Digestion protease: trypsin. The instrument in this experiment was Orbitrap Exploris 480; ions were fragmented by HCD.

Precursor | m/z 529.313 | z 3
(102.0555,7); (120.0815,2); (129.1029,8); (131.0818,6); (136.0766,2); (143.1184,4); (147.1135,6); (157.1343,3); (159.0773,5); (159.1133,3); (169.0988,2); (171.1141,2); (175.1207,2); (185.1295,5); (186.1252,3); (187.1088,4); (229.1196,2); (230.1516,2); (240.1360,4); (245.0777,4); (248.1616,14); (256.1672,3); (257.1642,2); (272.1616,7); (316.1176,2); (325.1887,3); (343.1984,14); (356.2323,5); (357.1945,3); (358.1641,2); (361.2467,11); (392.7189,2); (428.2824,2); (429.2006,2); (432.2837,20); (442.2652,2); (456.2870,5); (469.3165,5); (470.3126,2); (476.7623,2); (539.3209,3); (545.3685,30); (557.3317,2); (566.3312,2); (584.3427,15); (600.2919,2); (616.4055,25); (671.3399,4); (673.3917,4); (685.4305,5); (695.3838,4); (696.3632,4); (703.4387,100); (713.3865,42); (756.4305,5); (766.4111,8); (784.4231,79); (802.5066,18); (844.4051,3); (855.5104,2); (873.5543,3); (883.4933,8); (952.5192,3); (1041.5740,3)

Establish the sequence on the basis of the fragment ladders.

Precursor: m/z 529.313; charge: 3+; neutral mass: 1584.917 Da.

y ions in order from the C-terminus, measured from water plus a proton (19.018):
y1 147.1135: +128.0957 = K
y2 248.1616: +101.0481 = T
y3 361.2467: +113.0851 = L/I
y4 432.2837: +71.0370 = A
y5 545.3685: +113.0848 = L/I
y6 616.4055: +71.0370 = A
y7 703.4387: +87.0332 = S
y8 802.5066: +99.0679 = V
Step from the final y ion to the whole peptide (MH+): 783.42 = an unassigned stretch

b ladder from the N-terminus, baseline proton = 1.007:
b2 257.1642: +256.1569 = maybe K + Q; order not shown
b3 356.2323: +99.0681 = V
b4 469.3165: +113.0842 = L/I
b5 584.3427: +115.0262 = D
b6 713.3865: +129.0438 = E
b7 784.4231: +71.0366 = A
b8 883.4933: +99.0702 = V

These steps get as far as <gap 256.1569>VLDEAVSALALTK, leaving the gaps open. L = Leu or Ile.

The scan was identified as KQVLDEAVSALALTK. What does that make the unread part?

256.1569 = KQ (calculated 256.154)
Peptide mass: 1584.909 Da (calculated).

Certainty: confident
Assignments: 703.44 = y7+; 784.42 = b7+; 713.39 = b6+; 545.37 = y5+; 616.41 = y6+; 432.28 = y4+; 802.51 = y8+; 584.34 = b5+; 248.16 = y2+; 343.20 = internal SALA; 361.25 = y3+; 129.10 = y1-H2O+; 883.49 = b8+; 766.41 = b7-H2O+; 272.16 = internal SAL; 102.06 = imm(E); 147.11 = y1+; 131.08 = internal SA-CO; 469.32 = b4+; 159.08 = internal SA; 356.23 = b3+; 185.13 = internal AL; 685.43 = y7-H2O+; 756.43 = a7+; 245.08 = internal DE; 187.11 = internal VS; 240.14 = b2-NH3+; 143.12 = internal AV-CO; 696.36 = b6-NH3+; 157.13 = internal AL-CO; 256.17 = internal ALA; 357.19 = b6++; 952.52 = b9-H2O+; 159.11 = internal VS-CO; 566.33 = b5-H2O+; 358.16 = internal LDE; 316.12 = internal DEA; 429.20 = internal LDEA; 476.76 = b9-H2O++; 392.72 = b7++; 169.10 = internal VS-H2O; 230.15 = y2-H2O+; 229.12 = internal LD; 257.16 = b2+; 120.08 = b2-H2O++; 171.11 = internal AV